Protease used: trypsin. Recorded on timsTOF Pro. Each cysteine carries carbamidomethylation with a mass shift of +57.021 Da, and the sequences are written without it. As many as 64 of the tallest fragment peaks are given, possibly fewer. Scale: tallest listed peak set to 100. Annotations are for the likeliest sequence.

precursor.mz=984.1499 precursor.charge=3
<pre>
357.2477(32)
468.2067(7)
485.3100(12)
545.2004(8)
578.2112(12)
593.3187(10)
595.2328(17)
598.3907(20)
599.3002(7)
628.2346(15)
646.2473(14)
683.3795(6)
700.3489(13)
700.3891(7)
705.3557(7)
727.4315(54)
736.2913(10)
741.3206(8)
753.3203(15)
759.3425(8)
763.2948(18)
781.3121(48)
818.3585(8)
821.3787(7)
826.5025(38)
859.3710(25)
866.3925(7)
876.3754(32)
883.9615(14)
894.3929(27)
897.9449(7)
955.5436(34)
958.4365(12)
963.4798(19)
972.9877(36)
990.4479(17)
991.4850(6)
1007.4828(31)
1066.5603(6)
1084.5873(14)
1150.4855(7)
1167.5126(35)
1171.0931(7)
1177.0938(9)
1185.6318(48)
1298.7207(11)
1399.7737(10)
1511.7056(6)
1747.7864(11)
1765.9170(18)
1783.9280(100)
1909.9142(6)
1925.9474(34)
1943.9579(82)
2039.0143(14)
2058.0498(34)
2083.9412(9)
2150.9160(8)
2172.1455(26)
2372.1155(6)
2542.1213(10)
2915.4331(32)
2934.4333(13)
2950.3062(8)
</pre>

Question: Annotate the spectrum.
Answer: 357.2477 y(3) +LPK; 485.3100 y(4) +Q; 598.3907 y(5) +L; 727.4315 y(6) +E; 826.5025 y(7) +V; 955.5436 y(8) +E; 1084.5873 y(9) +E; 1185.6318 y(10) +T; 593.3187 y(10)²⁺; 1298.7207 y(11) +L; 1399.7737 y(12) +T; 700.3891 y(12)²⁺; 1783.9280 y(16); 1943.9579 y(17) +C; 595.2328 b(5); 781.3121 b(6) +W; 894.3929 b(7) +L; 1007.4828 b(8) +L; 1167.5126 b(9) +C; 1765.9170 y(16)-H2O; 883.9615 y(16)-NH3²⁺; 1925.9474 y(17)-H2O; 963.4798 y(17)-H2O²⁺; 2039.0143 y(18)-H2O; 578.2112 b(5)-NH3; 763.2948 b(6)-H2O; 876.3754 b(7)-H2O; 990.4479 b(8)-NH3; 1150.4855 b(9)-NH3; 1747.7864 b(15)-H2O; 753.3203 a(6); 599.3002 internal PTGETL

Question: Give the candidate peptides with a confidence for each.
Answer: TDTYNWLLCPTGETLTEEVELQLPK
Probability: 0.99